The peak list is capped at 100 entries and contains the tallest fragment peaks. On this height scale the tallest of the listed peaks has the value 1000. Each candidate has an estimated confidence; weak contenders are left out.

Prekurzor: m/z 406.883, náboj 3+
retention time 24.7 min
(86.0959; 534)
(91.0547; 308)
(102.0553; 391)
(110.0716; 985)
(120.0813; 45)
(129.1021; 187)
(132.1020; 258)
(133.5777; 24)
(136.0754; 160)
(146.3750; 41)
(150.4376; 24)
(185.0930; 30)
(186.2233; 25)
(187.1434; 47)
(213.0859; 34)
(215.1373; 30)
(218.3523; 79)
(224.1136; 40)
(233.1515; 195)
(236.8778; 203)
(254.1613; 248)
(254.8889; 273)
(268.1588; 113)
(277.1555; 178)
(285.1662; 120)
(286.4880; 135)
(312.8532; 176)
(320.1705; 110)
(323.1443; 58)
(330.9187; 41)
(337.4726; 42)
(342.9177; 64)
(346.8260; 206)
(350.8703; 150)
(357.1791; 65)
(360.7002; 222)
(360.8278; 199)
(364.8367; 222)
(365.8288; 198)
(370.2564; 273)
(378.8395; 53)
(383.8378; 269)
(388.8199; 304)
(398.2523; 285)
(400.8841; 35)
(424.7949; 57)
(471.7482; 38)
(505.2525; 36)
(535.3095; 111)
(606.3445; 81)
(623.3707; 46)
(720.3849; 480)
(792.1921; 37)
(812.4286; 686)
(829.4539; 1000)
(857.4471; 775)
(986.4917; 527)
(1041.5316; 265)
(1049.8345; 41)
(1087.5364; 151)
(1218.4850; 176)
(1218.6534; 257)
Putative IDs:
1. RQIHANHETL [very strong, 99%]
Modifications: none | Share of listed intensity explained: 53% | Bonds covered: 8 of 9 | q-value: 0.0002 | From protein: Fanconi anemia core complex-associated protein 100 (FAAP100, Q0VG06) | Organism: Homo sapiens | Neutral mass: 1217.627 Da
Peak labels: 132.1020 [y1 +L], 233.1515 [y2 +T], 285.1662 [b2 +RQ], 398.2523 [b3 +I], 535.3095 [b4 +H], 268.1588 [b4++], 606.3445 [b5 +A], 720.3849 [b6 +N], 360.7002 [b6++], 857.4471 [b7 +H], 986.4917 [b8 +E], 1087.5364 [b9 +T], 215.1373 [y2-H2O], 370.2564 [a3], 829.4539 [a7], 400.8841 [precursor-H2O+++], 323.1443 [internal-HAN], 86.0959 [immonium L/I], 102.0553 [immonium E], 110.0716 [immonium H]

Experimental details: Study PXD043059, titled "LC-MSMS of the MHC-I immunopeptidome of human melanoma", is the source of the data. This sample is of Homo sapiens origin. Conditions of this sample: extract: MHC class I immunoprecipitated peptides. Enzyme field: none; sample not digested. The mass spectrometer used for acquisition was orbitrap.